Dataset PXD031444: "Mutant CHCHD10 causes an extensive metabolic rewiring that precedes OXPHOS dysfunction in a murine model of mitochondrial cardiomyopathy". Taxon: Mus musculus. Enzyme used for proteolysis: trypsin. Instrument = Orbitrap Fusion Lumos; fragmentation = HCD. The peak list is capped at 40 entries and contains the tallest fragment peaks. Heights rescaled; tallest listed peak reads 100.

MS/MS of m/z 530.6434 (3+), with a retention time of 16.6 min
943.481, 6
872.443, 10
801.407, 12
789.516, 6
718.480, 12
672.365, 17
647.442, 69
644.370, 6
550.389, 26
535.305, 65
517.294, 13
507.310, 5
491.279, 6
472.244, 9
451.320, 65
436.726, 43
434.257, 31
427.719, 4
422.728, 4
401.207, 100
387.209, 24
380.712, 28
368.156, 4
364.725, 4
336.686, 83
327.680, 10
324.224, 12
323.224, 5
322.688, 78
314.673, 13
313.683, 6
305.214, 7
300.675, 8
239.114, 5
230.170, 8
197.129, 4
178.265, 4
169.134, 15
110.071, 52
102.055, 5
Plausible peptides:
  (+304.21)-ETHEAAPVK(+304.21) (confidence 99%)
Calculated monoisotopic mass: 1588.9070 Da
Precursor error: +0.9 ppm
Protein match: Hexokinase-2 (Hk2, O08528)
Precursor neutral mass: 1588.908 Da
Stretches of unproven order: none
Ions assigned:
102.055 → E immonium
110.071 → H immonium
169.134 → internal PV-CO
197.129 → internal PV
239.114 → internal TH
305.214 → intact tag
324.224 → y3++
327.680 → b3-H2O++
336.686 → b3++
368.156 → internal THE
401.207 → b4++
427.719 → b5-H2O++
434.257 → b1
436.726 → b5++
451.320 → y1
472.244 → b6++
507.310 → a2
517.294 → b2-H2O
535.305 → b2
550.389 → y2
644.370 → a3
647.442 → y3
672.365 → b3
718.480 → y4
789.516 → y5
801.407 → b4
872.443 → b5
943.481 → b6